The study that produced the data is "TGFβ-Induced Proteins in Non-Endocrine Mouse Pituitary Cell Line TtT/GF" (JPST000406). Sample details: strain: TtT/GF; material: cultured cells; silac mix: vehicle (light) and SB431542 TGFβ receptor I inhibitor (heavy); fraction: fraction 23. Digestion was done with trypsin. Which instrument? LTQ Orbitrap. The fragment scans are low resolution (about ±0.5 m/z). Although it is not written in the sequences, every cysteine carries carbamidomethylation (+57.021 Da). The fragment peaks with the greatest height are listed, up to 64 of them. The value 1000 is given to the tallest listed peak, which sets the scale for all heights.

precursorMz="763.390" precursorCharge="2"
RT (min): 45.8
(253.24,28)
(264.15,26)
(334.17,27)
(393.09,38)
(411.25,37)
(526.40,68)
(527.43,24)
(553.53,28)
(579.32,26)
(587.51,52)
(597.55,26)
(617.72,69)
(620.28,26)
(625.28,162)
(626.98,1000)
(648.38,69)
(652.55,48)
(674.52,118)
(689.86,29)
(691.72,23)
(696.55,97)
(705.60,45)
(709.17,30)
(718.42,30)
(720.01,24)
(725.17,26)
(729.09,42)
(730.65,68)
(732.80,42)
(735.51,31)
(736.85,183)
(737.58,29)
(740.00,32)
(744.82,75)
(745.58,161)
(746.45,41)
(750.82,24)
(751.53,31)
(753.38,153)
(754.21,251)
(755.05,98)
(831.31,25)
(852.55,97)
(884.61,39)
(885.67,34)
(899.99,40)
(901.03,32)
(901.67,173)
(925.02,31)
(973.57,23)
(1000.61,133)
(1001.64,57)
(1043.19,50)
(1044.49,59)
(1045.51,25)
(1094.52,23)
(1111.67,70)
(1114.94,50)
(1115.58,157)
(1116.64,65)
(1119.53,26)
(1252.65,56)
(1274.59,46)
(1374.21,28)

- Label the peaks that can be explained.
  y5 = 587.51; y6 +S = 674.52; y8 +QV = 901.67; y9 +V = 1000.61; y10 +D = 1115.58; y11 +H = 1252.65; y11^2+ = 626.98; y12^2+ +W = 720.01; b3 +SWH = 411.25; b4 +D = 526.40; b5 +V = 625.28; b6 +Q = 753.38; b7 +V = 852.55; b10 +STA = 1111.67; b11 +Y = 1274.59; y8-17 = 884.61; b6-18 = 735.51; b10-17 = 1094.52; a5 = 597.55; precursor-18^2+ = 754.21; b4 13C = 527.43; y9 13C = 1001.64; y10 13C = 1116.64

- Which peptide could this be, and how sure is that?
  SWHDVQVSTAYVK[+6.0201] [confident, 99%]

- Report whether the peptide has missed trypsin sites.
  None present.

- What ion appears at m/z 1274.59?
  You are looking at b11 at m/z 1274.59, which corresponds to the first 11 residues (SWHDVQVSTAY), charge 1+.

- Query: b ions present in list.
  b3, b4, b5, b6, b7, b10 and b11.

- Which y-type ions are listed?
  y5, y6, y8, y9, y10, y11 and y12.